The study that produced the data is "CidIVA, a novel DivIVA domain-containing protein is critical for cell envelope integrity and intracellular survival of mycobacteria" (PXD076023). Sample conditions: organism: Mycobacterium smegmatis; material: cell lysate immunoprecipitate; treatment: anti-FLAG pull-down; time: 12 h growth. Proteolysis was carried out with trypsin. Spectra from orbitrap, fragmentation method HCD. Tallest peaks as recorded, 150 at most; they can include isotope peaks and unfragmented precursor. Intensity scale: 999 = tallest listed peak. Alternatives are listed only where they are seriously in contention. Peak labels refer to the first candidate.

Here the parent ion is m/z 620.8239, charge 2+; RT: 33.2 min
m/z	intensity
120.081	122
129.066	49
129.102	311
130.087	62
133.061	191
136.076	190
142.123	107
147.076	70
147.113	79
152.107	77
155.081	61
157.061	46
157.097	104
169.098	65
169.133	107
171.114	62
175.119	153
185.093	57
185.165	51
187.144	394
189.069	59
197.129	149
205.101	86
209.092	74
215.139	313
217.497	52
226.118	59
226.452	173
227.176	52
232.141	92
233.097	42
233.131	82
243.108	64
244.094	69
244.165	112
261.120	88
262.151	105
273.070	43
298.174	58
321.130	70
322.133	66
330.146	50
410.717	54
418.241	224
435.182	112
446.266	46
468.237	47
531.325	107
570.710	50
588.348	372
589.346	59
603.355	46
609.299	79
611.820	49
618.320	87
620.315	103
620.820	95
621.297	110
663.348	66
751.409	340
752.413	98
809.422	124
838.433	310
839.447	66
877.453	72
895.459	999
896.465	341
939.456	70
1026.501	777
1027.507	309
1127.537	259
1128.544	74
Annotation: 175.119 -> y1; 262.151 -> y2; 418.241 -> y4; 531.325 -> y5; 588.348 -> y6; 751.409 -> y7; 838.433 -> y8; 895.459 -> y9; 1026.501 -> y10; 215.139 -> b2; 410.717 -> y8-H2O++; 877.453 -> y9-H2O; 197.129 -> b2-H2O; 187.144 -> a2; 611.820 -> precursor-H2O++; 620.820 -> precursor++; 129.102 -> internal GV-CO; 157.097 -> internal GV; 171.114 -> internal GI; 189.069 -> internal MG; 205.101 -> internal TM-CO; 233.097 -> internal TM; 136.076 -> imm. Y; 589.346 -> y6 M+1; 752.413 -> y7 M+1; 896.465 -> y9 M+1; 1027.507 -> y10 M+1
Top hit: LTMGSYGIGVSR
Match confidence: 0.99
Competing matches: none
Modifications: none; Molecular formula: C53H89N15O17S; Calculated mass: 1239.6282 Da; Precursor mass error: +4.1 ppm; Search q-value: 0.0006; Neutral mass: 1239.633 Da